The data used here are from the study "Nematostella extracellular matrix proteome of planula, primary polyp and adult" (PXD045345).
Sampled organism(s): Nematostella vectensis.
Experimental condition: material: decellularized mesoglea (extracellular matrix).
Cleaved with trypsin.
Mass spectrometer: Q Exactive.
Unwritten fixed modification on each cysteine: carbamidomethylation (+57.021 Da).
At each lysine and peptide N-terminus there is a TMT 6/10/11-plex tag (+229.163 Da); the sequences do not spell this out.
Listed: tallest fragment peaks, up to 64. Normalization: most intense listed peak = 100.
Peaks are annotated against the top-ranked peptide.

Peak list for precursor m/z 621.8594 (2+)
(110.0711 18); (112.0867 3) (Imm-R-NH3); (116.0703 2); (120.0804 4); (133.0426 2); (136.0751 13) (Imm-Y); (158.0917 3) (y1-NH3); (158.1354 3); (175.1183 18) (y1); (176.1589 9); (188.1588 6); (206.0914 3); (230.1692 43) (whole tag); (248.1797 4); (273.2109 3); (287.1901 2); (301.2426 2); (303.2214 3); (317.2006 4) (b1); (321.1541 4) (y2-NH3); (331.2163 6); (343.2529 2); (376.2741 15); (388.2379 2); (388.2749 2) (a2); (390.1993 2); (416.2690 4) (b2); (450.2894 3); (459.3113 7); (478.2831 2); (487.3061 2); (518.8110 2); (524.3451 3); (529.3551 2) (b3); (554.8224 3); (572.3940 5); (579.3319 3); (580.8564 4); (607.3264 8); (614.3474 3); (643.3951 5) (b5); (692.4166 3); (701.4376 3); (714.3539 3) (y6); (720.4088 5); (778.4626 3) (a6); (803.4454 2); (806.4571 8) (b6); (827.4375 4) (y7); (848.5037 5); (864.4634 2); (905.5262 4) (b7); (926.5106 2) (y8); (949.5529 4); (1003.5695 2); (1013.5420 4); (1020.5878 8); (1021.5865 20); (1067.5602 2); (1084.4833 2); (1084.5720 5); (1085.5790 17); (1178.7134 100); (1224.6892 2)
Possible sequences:
1. SVLGGYVYR - 0.99
Modifications: only the fixed ones | Formula: C55[13C]4H92N13[15N]O15 | Monoisotopic mass: 1241.6971 Da | Intensity explained: 28% | Cleavages seen: 7 of 8 | From protein: HHIP-like protein 1 (NEMVEDRAFT_v1g83517, A7RJ26) | Species: Nematostella vectensis | Neutral mass: 1241.704 Da | Residues the ladder does not order: none